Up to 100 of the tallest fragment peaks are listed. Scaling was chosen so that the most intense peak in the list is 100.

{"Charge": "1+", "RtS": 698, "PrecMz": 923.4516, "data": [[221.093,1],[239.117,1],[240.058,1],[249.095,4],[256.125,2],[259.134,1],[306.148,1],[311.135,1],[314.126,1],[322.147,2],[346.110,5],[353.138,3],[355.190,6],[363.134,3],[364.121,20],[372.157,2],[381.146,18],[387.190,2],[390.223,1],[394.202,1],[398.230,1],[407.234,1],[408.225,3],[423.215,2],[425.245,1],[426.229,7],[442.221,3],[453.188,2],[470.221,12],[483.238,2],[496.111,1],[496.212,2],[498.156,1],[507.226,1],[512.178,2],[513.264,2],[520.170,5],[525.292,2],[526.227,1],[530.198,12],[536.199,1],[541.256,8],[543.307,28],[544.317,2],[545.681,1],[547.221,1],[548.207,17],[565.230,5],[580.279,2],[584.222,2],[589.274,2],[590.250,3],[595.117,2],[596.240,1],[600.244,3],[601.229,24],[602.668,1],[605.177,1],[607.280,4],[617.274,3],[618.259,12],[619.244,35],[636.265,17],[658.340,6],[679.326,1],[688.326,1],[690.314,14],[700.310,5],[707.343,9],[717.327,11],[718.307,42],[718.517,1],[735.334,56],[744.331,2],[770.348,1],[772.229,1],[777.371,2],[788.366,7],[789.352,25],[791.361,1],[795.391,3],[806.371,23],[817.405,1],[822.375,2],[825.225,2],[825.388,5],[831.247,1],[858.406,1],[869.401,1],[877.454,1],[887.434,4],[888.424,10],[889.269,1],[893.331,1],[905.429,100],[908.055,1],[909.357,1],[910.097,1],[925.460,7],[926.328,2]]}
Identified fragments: 543.307 y6 | 795.391 y8 +HD | 381.146 b3 +QHD | 565.230 b5 +PS | 636.265 b6 +A | 735.334 b7 +V | 806.371 b8 +A | 525.292 y6-H2O | 547.221 b5-H2O | 548.207 b5-NH3 | 618.259 b6-H2O | 619.244 b6-NH3 | 717.327 b7-H2O | 718.307 b7-NH3 | 788.366 b8-H2O | 707.343 a7 | 905.429 prec-H2O | 256.125 internal-PSA | 355.190 internal-PSAV | 426.229 internal-PSAVA | 544.317 y6 isotope
Assignment: QHDPSAVAV (confidence 0.99)
Formula: C39H62N12O14
Precursor error: -7.1 ppm
Explained intensity: 60%
From protein: Nuclear pore complex protein Nup160 (NUP160, Q12769)
Organism: Homo sapiens
Neutral mass: 922.444 Da
Residues whose order the peaks leave open: H2-D3, P4-S5

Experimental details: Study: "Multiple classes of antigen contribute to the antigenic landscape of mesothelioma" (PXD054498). This one is from Homo sapiens. The study maps the HLA class I immunopeptidome of mesothelioma to find candidate vaccine antigens such as cancer-testis antigens, endogenous retrovirus peptides and modified peptides. This deposit holds four pleural effusion cell samples, one per patient with epithelioid mesothelioma, each analysed once; there is no control group. Experimental condition: material: pleural effusion cells; clinical group: epithelioid malignant pleural mesothelioma; extract: HLA class I peptides (W6/32 immunoprecipitation). Undigested sample; no protease applied. Acquired on Bruker Daltonics timsTOF series.